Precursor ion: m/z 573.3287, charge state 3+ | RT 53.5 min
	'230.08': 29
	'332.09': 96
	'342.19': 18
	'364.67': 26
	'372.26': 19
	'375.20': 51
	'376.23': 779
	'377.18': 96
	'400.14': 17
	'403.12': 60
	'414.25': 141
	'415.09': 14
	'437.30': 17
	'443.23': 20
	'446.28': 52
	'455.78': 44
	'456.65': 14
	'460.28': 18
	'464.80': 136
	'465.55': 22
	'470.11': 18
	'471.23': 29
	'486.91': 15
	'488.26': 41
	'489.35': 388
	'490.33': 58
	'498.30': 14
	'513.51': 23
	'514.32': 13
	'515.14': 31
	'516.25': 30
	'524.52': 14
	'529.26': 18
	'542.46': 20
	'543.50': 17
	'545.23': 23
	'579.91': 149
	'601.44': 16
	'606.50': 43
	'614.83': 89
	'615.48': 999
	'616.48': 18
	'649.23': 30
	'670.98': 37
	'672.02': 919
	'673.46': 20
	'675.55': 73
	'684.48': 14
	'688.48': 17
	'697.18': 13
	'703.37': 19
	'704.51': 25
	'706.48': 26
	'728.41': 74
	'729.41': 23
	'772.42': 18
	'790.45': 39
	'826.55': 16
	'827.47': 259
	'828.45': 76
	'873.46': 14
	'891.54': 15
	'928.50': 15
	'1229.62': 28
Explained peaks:
| m/z | ion |
|---|---|
| 376.23 | y1 +K[+229.1629] |
| 489.35 | y2 +L |
| 675.55 | y4 +DA |
| 790.45 | y5 +D |
| 446.28 | y6 2+ +T |
| 728.41 | b6 |
| 364.67 | b6 2+ |
| 827.47 | b7 +V |
| 414.25 | b7 2+ |
| 928.50 | b8 +T |
| 464.80 | b8 2+ |
| 579.91 | b10 2+ +DD |
| 1229.62 | b11 +A |
| 615.48 | b11 2+ |
| 672.02 | b12 2+ +L |
| 542.46 | y3-H2O |
| 455.78 | b8-H2O 2+ |
| 606.50 | b11-H2O 2+ |
| 377.18 | y1 isotope |
| 490.33 | y2 isotope |
| 729.41 | b6 isotope |
| 828.45 | b7 isotope |
ID: [+229.1629]-AAADLGVTDDALK[+229.1629] (very strong, 99%)
Mods: a TMT 6/10/11-plex tag on the N-terminus and a TMT 6/10/11-plex tag on K13; Molecular formula: C69[13C]8H130N16[15N]2O25; Error: -1.2 ppm; Share of listed intensity explained: 81%; Cleavages seen: 7 of 12; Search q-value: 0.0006; Protein match: EF-hand domain-containing protein (PCAL00307_LOCUS1949, A0A7S3ZKV8); Location: 82-94; Observed mass: 1716.964 Da; Stretches of unproven order: A1-G6

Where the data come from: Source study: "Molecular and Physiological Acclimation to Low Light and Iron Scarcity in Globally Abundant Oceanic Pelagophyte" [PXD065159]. organism=Pelagomonas calceolata. Sample conditions: strain: CCMP1756; material: cells; medium: Aquil synthetic seawater; mixed conditions: iron replete, deplete and resupply at high and low light, day and night, plus pooled reference; fraction: 4. Enzymatic digestion was performed using trypsin. The measurements used LTQ Orbitrap Velos as the mass spectrometer and CID for fragmentation. The fragment scans are low resolution (about ±0.5 m/z).